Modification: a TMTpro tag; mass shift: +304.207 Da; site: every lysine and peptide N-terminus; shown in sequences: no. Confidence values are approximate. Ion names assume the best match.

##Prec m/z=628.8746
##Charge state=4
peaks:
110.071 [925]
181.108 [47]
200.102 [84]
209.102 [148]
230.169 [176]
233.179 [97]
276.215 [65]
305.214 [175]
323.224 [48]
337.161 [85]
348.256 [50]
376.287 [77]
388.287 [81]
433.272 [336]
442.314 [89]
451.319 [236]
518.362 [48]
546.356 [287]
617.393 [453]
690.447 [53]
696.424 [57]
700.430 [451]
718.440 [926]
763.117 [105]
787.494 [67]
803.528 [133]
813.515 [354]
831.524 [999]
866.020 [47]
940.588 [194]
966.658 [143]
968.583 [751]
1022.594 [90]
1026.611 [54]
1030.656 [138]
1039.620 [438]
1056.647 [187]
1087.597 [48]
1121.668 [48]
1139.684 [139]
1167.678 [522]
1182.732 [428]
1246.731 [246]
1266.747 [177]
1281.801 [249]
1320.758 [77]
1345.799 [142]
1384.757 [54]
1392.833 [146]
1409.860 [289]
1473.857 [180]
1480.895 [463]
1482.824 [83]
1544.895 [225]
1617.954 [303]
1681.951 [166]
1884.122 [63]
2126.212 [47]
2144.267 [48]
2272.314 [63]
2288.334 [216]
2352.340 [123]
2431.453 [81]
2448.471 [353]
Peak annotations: y(1) +K (451.319), y(2)²⁺ +K (442.314), y(3) +M(ox) (1030.656), y(5) +TD (1246.731), y(6) +V (1345.799), y(7) +Q (1473.857), y(8) +A (1544.895), y(9) +H (1681.951), b(1) +Q (433.272), b(2) +I (546.356), b(3) +A (617.393), b(4) +T (718.440), b(5) +L (831.524), b(6) +H (968.583), b(7) +A (1039.620), b(8) +Q (1167.678), b(9) +V (1266.747), b(11) +TD (1482.824), y(3)-CH4SO (966.658), y(5)-CH4SO (1182.732), y(6)-CH4SO (1281.801), y(7)-CH4SO (1409.860), y(8)-CH4SO (1480.895), y(9)-CH4SO (1617.954), b(4)-H2O (700.430), b(5)-H2O (813.515), b(7)-NH3 (1022.594), a(2) (518.362), a(4) (690.447), a(5) (803.528), a(6) (940.588), a(8) (1139.684), int HA-CO (181.108), int AQ (200.102), int HA (209.102), int HAQ (337.161), Imm-H (110.071), whole tag (305.214)
What it could be: {"QIATLHAQVTDM(ox)KK": "99%"}
Modifications: oxidation on M12
Precursor mass error: +1.1 ppm
Bonds covered: 12 of 13
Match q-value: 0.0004
Precursor neutral mass: 2511.469 Da

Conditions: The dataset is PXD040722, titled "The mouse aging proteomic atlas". The biological source of the sample is Mus musculus. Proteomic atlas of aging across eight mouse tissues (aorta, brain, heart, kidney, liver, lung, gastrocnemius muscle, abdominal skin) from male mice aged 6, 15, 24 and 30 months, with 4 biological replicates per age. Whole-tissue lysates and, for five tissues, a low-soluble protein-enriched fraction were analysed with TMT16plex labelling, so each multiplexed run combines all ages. Sample details: strain: C57BL/6J; genotype: wild type; mixed in run: ages 6, 15, 24 and 30 months. Enzyme used for proteolysis: trypsin. The data come from Orbitrap Fusion Lumos.